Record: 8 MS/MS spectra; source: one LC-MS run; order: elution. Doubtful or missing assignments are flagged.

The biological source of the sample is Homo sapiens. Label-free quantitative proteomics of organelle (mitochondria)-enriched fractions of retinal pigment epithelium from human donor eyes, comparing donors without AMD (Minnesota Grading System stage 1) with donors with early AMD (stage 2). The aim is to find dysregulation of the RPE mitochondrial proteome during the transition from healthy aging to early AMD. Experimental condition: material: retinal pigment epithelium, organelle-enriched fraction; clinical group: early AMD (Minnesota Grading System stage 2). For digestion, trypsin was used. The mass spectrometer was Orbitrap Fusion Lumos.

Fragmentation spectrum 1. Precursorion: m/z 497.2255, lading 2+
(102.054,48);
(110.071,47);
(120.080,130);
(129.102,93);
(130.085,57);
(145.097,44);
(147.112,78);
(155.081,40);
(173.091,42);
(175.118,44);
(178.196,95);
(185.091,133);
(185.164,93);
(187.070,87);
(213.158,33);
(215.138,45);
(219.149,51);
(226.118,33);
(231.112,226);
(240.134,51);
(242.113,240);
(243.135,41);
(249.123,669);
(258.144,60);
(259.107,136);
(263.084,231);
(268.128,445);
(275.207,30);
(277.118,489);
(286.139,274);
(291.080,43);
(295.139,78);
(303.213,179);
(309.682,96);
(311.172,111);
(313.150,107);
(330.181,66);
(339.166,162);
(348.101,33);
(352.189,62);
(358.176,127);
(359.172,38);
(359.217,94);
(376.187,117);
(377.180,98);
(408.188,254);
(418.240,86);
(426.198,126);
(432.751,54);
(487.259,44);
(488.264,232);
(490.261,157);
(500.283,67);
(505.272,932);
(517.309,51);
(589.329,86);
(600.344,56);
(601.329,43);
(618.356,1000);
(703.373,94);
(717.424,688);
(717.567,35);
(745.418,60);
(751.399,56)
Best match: C[Pyro-carbamidomethyl]FGEQNKK, tentative
Identified fragments:
(102.054,48) "imm. E";
(110.071,47) "?";
(120.080,130) "imm. F";
(129.102,93) "y1-H2O";
(130.085,57) "y1-NH3";
(145.097,44) "?";
(147.112,78) "y1";
(155.081,40) "?";
(173.091,42) "?";
(175.118,44) "?";
(178.196,95) "?";
(185.091,133) "?";
(185.164,93) "?";
(187.070,87) "?";
(213.158,33) "?";
(215.138,45) "?";
(219.149,51) "?";
(226.118,33) "?";
(231.112,226) "?";
(240.134,51) "?";
(242.113,240) "?";
(243.135,41) "?";
(249.123,669) "?";
(258.144,60) "?";
(259.107,136) "?";
(263.084,231) "a2";
(268.128,445) "?";
(275.207,30) "y2";
(277.118,489) "?";
(286.139,274) "?";
(291.080,43) "b2";
(295.139,78) "?";
(303.213,179) "?";
(309.682,96) "?";
(311.172,111) "?";
(313.150,107) "?";
(330.181,66) "?";
(339.166,162) "?";
(348.101,33) "b3";
(352.189,62) "y6++";
(358.176,127) "?";
(359.172,38) "?";
(359.217,94) "?";
(376.187,117) "?";
(377.180,98) "?";
(408.188,254) "?";
(418.240,86) "?";
(426.198,126) "?";
(432.751,54) "?";
(487.259,44) "?";
(488.264,232) "?";
(490.261,157) "?";
(500.283,67) "y4-NH3";
(505.272,932) "?";
(517.309,51) "y4";
(589.329,86) "?";
(600.344,56) "?";
(601.329,43) "?";
(618.356,1000) "?";
(703.373,94) "y6";
(717.424,688) "?";
(717.567,35) "?";
(745.418,60) "?";
(751.399,56) "?"

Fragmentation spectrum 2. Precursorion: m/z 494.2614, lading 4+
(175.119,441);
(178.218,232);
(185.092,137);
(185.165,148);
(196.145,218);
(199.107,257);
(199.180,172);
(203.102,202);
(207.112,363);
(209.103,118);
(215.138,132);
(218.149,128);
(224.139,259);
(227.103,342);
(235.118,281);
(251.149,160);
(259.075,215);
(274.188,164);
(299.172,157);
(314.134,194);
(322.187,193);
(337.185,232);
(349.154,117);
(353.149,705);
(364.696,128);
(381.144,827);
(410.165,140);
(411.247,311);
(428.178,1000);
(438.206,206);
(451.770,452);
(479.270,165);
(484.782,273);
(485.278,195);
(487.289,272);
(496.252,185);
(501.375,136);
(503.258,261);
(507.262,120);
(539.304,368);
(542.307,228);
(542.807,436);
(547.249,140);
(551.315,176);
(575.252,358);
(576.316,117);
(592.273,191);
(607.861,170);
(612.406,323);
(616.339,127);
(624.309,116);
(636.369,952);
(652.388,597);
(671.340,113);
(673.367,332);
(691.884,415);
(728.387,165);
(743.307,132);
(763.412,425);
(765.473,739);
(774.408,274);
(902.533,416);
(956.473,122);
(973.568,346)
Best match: PESNFQGLQAHLLQHVR, firm
Formula: C87H136N28O25 | Cleavages seen: 15 of 16 | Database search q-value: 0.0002
Identified fragments:
(175.119,441) "y1";
(178.218,232) "?";
(185.092,137) "?";
(185.165,148) "?";
(196.145,218) "?";
(199.107,257) "a2";
(199.180,172) "?";
(203.102,202) "?";
(207.112,363) "?";
(209.103,118) "int(AH)";
(215.138,132) "?";
(218.149,128) "?";
(224.139,259) "?";
(227.103,342) "b2";
(235.118,281) "?";
(251.149,160) "int(HL)";
(259.075,215) "?";
(274.188,164) "y2";
(299.172,157) "int(QGL)";
(314.134,194) "b3";
(322.187,193) "int(AHL)";
(337.185,232) "?";
(349.154,117) "?";
(353.149,705) "?";
(364.696,128) "?";
(381.144,827) "?";
(410.165,140) "b4-H2O";
(411.247,311) "y3";
(428.178,1000) "b4";
(438.206,206) "?";
(451.770,452) "y7++";
(479.270,165) "?";
(484.782,273) "?";
(485.278,195) "?";
(487.289,272) "y8++";
(496.252,185) "?";
(501.375,136) "?";
(503.258,261) "?";
(507.262,120) "?";
(539.304,368) "y4";
(542.307,228) "?";
(542.807,436) "y9-NH3++";
(547.249,140) "a5";
(551.315,176) "y9++";
(575.252,358) "b5";
(576.316,117) "?";
(592.273,191) "?";
(607.861,170) "y10++";
(612.406,323) "?";
(616.339,127) "?";
(624.309,116) "?";
(636.369,952) "y11++";
(652.388,597) "y5";
(671.340,113) "?";
(673.367,332) "?";
(691.884,415) "y12-NH3++";
(728.387,165) "?";
(743.307,132) "b7-NH3";
(763.412,425) "?";
(765.473,739) "y6";
(774.408,274) "?";
(902.533,416) "y7";
(956.473,122) "?";
(973.568,346) "y8"

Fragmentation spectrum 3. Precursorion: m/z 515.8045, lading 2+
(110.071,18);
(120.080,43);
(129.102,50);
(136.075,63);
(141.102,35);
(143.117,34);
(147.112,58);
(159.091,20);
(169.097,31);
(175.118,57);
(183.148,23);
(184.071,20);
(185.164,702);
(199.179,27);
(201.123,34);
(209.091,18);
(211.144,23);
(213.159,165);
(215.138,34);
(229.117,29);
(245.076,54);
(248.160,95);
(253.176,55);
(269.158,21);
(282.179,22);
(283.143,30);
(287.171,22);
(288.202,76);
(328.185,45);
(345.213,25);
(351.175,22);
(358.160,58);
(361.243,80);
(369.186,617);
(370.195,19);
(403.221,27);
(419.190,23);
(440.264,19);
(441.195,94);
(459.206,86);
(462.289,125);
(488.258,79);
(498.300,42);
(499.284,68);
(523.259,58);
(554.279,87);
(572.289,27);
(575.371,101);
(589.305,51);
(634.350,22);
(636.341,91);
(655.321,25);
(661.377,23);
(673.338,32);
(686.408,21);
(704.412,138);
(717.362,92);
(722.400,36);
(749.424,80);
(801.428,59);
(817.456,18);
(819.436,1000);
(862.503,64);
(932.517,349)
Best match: APLLLYANR, fair
Identified fragments:
(110.071,18) "?";
(120.080,43) "?";
(129.102,50) "?";
(136.075,63) "imm. Y";
(141.102,35) "a2";
(143.117,34) "?";
(147.112,58) "?";
(159.091,20) "?";
(169.097,31) "b2";
(175.118,57) "y1";
(183.148,23) "?";
(184.071,20) "?";
(185.164,702) "?";
(199.179,27) "?";
(201.123,34) "?";
(209.091,18) "?";
(211.144,23) "?";
(213.159,165) "?";
(215.138,34) "?";
(229.117,29) "?";
(245.076,54) "?";
(248.160,95) "?";
(253.176,55) "?";
(269.158,21) "?";
(282.179,22) "b3";
(283.143,30) "?";
(287.171,22) "?";
(288.202,76) "?";
(328.185,45) "?";
(345.213,25) "?";
(351.175,22) "?";
(358.160,58) "?";
(361.243,80) "?";
(369.186,617) "?";
(370.195,19) "?";
(403.221,27) "?";
(419.190,23) "?";
(440.264,19) "?";
(441.195,94) "?";
(459.206,86) "?";
(462.289,125) "?";
(488.258,79) "?";
(498.300,42) "?";
(499.284,68) "?";
(523.259,58) "y4";
(554.279,87) "?";
(572.289,27) "?";
(575.371,101) "?";
(589.305,51) "?";
(634.350,22) "?";
(636.341,91) "y5";
(655.321,25) "?";
(661.377,23) "?";
(673.338,32) "?";
(686.408,21) "?";
(704.412,138) "?";
(717.362,92) "?";
(722.400,36) "?";
(749.424,80) "y6";
(801.428,59) "?";
(817.456,18) "?";
(819.436,1000) "?";
(862.503,64) "y7";
(932.517,349) "?"

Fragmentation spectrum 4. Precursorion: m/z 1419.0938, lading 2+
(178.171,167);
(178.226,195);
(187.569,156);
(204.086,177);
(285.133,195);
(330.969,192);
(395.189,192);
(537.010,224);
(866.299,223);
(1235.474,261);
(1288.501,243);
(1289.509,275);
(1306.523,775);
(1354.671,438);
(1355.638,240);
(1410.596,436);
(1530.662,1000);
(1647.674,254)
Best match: HFQSC[Carbamidomethyl]SQC[Carbamidomethyl]LSAPPFVQC[Carbamidomethyl]GWC[Carbamidomethyl]HDK selected as M+1, tentative
Identified fragments:
(178.171,167) "?";
(178.226,195) "?";
(187.569,156) "?";
(204.086,177) "?";
(285.133,195) "b2";
(330.969,192) "?";
(395.189,192) "b3-H2O";
(537.010,224) "?";
(866.299,223) "?";
(1235.474,261) "b10";
(1288.501,243) "b11-H2O";
(1289.509,275) "b11-NH3";
(1306.523,775) "b11";
(1354.671,438) "?";
(1355.638,240) "?";
(1410.596,436) "?";
(1530.662,1000) "y12";
(1647.674,254) "b14"

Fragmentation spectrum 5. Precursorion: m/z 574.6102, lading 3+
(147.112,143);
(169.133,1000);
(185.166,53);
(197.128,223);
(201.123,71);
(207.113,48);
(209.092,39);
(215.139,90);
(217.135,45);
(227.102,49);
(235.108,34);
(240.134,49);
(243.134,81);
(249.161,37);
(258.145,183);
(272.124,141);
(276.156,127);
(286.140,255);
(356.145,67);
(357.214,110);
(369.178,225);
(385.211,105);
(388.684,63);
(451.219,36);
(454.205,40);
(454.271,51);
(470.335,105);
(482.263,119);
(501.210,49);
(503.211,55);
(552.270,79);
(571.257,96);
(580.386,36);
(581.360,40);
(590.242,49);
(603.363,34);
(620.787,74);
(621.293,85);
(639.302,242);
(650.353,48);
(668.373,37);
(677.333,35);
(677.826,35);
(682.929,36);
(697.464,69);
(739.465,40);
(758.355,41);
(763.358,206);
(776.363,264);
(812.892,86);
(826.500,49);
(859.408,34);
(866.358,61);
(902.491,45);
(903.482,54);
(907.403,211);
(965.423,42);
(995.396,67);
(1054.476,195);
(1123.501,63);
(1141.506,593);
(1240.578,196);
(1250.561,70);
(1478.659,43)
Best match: PVGDIVSFMHSFEEK, firm
Formula: C78H116N18O24S | Cleavages seen: 12 of 14 | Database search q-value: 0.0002
Identified fragments:
(147.112,143) "y1";
(169.133,1000) "a2";
(185.166,53) "?";
(197.128,223) "b2";
(201.123,71) "?";
(207.113,48) "int(SF-CO)";
(209.092,39) "?";
(215.139,90) "?";
(217.135,45) "?";
(227.102,49) "?";
(235.108,34) "int(SF)";
(240.134,49) "?";
(243.134,81) "?";
(249.161,37) "?";
(258.145,183) "y2-H2O";
(272.124,141) "int(VGD)";
(276.156,127) "y2";
(286.140,255) "int(GDI)";
(356.145,67) "?";
(357.214,110) "?";
(369.178,225) "b4";
(385.211,105) "int(VGDI)";
(388.684,63) "y6++";
(451.219,36) "?";
(454.205,40) "y7++";
(454.271,51) "a5";
(470.335,105) "?";
(482.263,119) "b5";
(501.210,49) "int(HSFE)";
(503.211,55) "int(SFMH)";
(552.270,79) "y4";
(571.257,96) "y9++";
(580.386,36) "?";
(581.360,40) "?";
(590.242,49) "?";
(603.363,34) "?";
(620.787,74) "y10++";
(621.293,85) "y5-H2O";
(639.302,242) "y5";
(650.353,48) "b7-H2O";
(668.373,37) "b7";
(677.333,35) "y11++";
(677.826,35) "?";
(682.929,36) "?";
(697.464,69) "?";
(739.465,40) "?";
(758.355,41) "y6-H2O";
(763.358,206) "y13++";
(776.363,264) "y6";
(812.892,86) "y14++";
(826.500,49) "?";
(859.408,34) "?";
(866.358,61) "?";
(902.491,45) "?";
(903.482,54) "?";
(907.403,211) "y7";
(965.423,42) "?";
(995.396,67) "?";
(1054.476,195) "y8";
(1123.501,63) "y9-H2O";
(1141.506,593) "y9";
(1240.578,196) "y10";
(1250.561,70) "?";
(1478.659,43) "?"

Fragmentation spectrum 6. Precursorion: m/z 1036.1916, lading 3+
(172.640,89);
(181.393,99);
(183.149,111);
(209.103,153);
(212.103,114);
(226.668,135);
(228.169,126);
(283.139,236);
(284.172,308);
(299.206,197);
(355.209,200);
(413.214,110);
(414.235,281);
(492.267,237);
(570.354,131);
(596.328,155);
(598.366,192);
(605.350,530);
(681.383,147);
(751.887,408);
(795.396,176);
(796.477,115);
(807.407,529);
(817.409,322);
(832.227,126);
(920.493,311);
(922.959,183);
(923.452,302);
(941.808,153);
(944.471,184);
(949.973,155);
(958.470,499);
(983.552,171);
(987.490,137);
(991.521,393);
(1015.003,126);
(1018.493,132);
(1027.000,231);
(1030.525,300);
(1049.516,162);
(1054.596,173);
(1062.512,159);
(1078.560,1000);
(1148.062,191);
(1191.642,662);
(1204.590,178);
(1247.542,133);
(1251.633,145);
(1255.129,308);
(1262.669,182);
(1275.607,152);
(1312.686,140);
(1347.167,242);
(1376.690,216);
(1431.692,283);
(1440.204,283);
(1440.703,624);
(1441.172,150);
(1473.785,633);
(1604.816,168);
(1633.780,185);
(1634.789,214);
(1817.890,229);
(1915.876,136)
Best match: KVADALTNAVAHVD[Dehydrated]DMPNALSALSDLHAHK, tentative; KVADALTNAVAHVDD[Dehydrated]MPNALSALSDLHAHK, tentative
These differ only in where the modification sits.
Identified fragments for the first candidate:
(172.640,89) "?";
(181.393,99) "?";
(183.149,111) "?";
(209.103,153) "int(AH)";
(212.103,114) "int(PN)";
(226.668,135) "?";
(228.169,126) "b2";
(283.139,236) "int(PNA)";
(284.172,308) "y2";
(299.206,197) "b3";
(355.209,200) "y3";
(413.214,110) "?";
(414.235,281) "b4";
(492.267,237) "y4";
(570.354,131) "?";
(596.328,155) "b12++";
(598.366,192) "b6";
(605.350,530) "y5";
(681.383,147) "b7-H2O";
(751.887,408) "b15++";
(795.396,176) "?";
(796.477,115) "?";
(807.407,529) "y7";
(817.409,322) "b16++";
(832.227,126) "?";
(920.493,311) "y8";
(922.959,183) "b18++";
(923.452,302) "b18++ isotope";
(941.808,153) "?";
(944.471,184) "?";
(949.973,155) "b19-NH3++";
(958.470,499) "b19++";
(983.552,171) "b10";
(987.490,137) "?";
(991.521,393) "y9";
(1015.003,126) "b20++";
(1018.493,132) "y19-NH3++";
(1027.000,231) "y19++";
(1030.525,300) "precursor-NH3+++";
(1049.516,162) "b21-H2O++";
(1054.596,173) "b11";
(1062.512,159) "y20++";
(1078.560,1000) "y10";
(1148.062,191) "?";
(1191.642,662) "b12";
(1204.590,178) "y23++";
(1247.542,133) "?";
(1251.633,145) "b25++";
(1255.129,308) "y24++";
(1262.669,182) "y12";
(1275.607,152) "?";
(1312.686,140) "?";
(1347.167,242) "y26++";
(1376.690,216) "b27++";
(1431.692,283) "y28-NH3++";
(1440.204,283) "y28++";
(1440.703,624) "y28++ isotope";
(1441.172,150) "?";
(1473.785,633) "y14";
(1604.816,168) "y15";
(1633.780,185) "b16";
(1634.789,214) "b16 isotope";
(1817.890,229) "?";
(1915.876,136) "?"

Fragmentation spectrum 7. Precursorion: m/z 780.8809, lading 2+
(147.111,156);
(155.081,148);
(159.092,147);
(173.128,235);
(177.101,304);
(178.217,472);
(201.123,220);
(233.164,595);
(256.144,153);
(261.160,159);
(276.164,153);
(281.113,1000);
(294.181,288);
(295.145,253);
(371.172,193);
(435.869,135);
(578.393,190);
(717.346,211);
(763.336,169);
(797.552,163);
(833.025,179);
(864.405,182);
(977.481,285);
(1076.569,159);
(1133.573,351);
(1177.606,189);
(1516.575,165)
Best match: FISDKDASIVGFFD, good
Formula: C73H105N15O23 | Cleavages seen: 6 of 13 | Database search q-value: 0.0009
Identified fragments:
(147.111,156) "?";
(155.081,148) "?";
(159.092,147) "?";
(173.128,235) "?";
(177.101,304) "?";
(178.217,472) "?";
(201.123,220) "?";
(233.164,595) "a2";
(256.144,153) "?";
(261.160,159) "b2";
(276.164,153) "?";
(281.113,1000) "y2";
(294.181,288) "?";
(295.145,253) "?";
(371.172,193) "?";
(435.869,135) "?";
(578.393,190) "?";
(717.346,211) "?";
(763.336,169) "?";
(797.552,163) "?";
(833.025,179) "?";
(864.405,182) "b8";
(977.481,285) "b9";
(1076.569,159) "b10";
(1133.573,351) "b11";
(1177.606,189) "?";
(1516.575,165) "?"

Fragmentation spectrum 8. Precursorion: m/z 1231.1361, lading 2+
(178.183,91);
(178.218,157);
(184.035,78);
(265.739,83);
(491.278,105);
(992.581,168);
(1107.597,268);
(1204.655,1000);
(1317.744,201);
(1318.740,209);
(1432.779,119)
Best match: GIETGSEDLEILPN[Deamidated]GLAFISSGLK, tentative
Identified fragments:
(178.183,91) "?";
(178.218,157) "?";
(184.035,78) "?";
(265.739,83) "?";
(491.278,105) "y5";
(992.581,168) "y10";
(1107.597,268) "y11";
(1204.655,1000) "y12";
(1317.744,201) "y13";
(1318.740,209) "y13 isotope";
(1432.779,119) "?"